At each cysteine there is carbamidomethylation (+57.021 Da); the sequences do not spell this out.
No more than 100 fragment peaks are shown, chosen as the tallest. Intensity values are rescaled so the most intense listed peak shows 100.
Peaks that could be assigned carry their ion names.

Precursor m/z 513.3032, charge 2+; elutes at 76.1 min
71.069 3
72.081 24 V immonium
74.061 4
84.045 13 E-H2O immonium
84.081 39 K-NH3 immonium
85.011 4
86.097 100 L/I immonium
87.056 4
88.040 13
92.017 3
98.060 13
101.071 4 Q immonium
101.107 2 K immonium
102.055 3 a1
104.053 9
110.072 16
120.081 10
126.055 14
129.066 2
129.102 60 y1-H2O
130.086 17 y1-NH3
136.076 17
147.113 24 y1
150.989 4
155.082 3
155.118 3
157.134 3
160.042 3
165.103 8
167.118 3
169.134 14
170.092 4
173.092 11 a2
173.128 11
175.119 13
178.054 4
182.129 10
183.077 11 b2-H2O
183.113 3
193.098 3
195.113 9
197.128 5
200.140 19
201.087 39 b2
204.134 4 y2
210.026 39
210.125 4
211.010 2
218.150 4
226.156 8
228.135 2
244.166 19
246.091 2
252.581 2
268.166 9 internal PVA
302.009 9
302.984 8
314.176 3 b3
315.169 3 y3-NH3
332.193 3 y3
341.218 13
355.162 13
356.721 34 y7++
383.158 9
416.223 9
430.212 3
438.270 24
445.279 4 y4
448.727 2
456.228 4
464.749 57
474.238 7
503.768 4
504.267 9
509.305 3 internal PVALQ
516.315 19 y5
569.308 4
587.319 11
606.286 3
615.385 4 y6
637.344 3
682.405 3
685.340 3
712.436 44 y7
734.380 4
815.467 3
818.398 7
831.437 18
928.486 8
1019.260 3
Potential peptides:
#1 EAIPVALQGK (confident, 99%)
Mods: none | Calculated mass: 1024.5917 Da | Error: +0.1 ppm | Backbone bonds with an ion: 8 of 9 | Protein's organism: Drosophila melanogaster | Neutral mass: 1024.592 Da | Order not shown by the fragments: E1-A2

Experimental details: The sample was obtained from Drosophila melanogaster. Co-immunoprecipitation mass spectrometry was used to find endogenous interactors of the Drosophila adiponectin receptor (AdipoR). Myc-tagged AdipoR was pulled down with anti-Myc beads from larvae that express it ubiquitously. Wild-type larvae and larvae expressing an unrelated Myc-tagged seven-pass membrane protein (Smo-myc) served as negative controls, and co-expression with human adiponectin served as a positive control, each in triplicate. Anti-Myc µMACS immunoprecipitation from whole larval lysate, SDS elution, trypsin digestion, nanoLC-MS/MS on EASY-nLC 1000 with Q Exactive Plus; Mascot/Proline identification, spectral-count quantification with an edgeR negative-binomial test. Experimental condition: material: whole larvae lysate; extract: anti-Myc immunoprecipitation. Proteolysis: trypsin.